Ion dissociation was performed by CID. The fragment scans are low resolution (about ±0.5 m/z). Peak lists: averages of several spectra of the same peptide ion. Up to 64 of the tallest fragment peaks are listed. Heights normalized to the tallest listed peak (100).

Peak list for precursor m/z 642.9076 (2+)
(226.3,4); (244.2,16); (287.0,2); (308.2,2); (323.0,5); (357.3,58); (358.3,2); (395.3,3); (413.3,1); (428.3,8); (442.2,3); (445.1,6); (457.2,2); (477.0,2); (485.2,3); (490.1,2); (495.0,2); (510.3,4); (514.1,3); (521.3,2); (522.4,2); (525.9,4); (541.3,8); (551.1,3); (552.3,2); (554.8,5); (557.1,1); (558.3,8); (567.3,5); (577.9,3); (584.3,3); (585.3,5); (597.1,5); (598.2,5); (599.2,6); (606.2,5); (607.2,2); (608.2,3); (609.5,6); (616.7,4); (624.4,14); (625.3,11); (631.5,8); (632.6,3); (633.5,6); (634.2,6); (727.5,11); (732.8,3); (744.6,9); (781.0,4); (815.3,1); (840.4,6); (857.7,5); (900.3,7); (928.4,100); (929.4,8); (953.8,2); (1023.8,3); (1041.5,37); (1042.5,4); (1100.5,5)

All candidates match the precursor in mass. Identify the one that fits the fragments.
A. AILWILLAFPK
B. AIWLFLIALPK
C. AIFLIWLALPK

C, peptide AIFLIWLALPK. The b and y ion matches total 6 for A, 12 for B and 17 for C.

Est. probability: 0.99
Marked peaks:
y2 244.2
y3 357.3
y4 428.3
y5 541.3
y6 727.5
y9 1100.5
b4 445.1
b5 558.3
b6 744.6
b8 928.4
b9 1041.5
y3+i 358.3
b8+i 929.4
b9+i 1042.5